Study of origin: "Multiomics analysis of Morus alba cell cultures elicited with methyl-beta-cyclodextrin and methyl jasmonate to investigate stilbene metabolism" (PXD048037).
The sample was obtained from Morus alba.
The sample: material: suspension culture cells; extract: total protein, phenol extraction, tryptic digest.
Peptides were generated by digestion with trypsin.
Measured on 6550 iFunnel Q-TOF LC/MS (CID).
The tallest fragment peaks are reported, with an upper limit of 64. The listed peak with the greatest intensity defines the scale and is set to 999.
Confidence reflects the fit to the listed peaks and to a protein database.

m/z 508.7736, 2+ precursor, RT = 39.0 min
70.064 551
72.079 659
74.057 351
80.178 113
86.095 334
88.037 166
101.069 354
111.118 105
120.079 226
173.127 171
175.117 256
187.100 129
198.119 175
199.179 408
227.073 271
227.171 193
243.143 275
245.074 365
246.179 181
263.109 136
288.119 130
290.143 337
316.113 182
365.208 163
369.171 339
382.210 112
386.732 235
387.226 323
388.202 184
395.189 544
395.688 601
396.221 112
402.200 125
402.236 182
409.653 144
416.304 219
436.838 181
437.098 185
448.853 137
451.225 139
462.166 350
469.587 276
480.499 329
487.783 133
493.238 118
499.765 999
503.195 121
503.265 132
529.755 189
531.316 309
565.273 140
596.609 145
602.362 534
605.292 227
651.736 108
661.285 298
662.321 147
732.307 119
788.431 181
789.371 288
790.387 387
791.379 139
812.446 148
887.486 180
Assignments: 416.304 [y3 +LRK], 531.316 [y4 +D], 602.362 [y5 +A], 386.732 [y7(2+) +AV], 887.486 [y8 +D], 245.074 [b2 +ED], 316.113 [b3 +A], 288.119 [a3], 499.765 [precursor-H2O(2+)], 72.079 [imm. V], 86.095 [imm. L/I], 88.037 [imm. D]
Best candidate: EDAVADLRK (strong)
Calculated monoisotopic mass: 1015.5298 Da; Precursor mass error: +2.8 ppm; Share of listed intensity explained: 27%; Cleavages seen: 6 of 8; Source protein: Heat shock 70 kDa protein, mitochondrial (L484_014800, W9SKK5); Protein positions: 604-612; Cleavage: one end was not made by the enzyme